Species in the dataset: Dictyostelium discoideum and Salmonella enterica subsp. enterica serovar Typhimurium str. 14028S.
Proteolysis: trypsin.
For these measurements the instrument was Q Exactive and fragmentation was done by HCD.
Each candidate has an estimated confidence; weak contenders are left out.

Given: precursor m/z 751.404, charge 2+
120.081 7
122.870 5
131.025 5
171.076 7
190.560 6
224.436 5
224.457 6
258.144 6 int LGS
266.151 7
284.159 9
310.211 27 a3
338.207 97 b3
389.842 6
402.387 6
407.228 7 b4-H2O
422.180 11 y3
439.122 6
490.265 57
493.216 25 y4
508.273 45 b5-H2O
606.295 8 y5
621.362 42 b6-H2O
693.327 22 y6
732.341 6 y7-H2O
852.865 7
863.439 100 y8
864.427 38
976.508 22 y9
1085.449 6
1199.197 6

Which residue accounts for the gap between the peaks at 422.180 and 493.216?
That is a gap of 71.036, so it matches alanine (A) (residue mass 71.037).

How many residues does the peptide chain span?
The peptide is 14 residues long.

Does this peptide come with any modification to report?
Yes; cyclisation to pyroglutamate on the N-terminus and carbamidomethylation on C12.

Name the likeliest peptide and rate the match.
[-17.0265]-QLISTILGSIAC[+57.0215]SR (near certain, 99%)

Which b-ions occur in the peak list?
b3.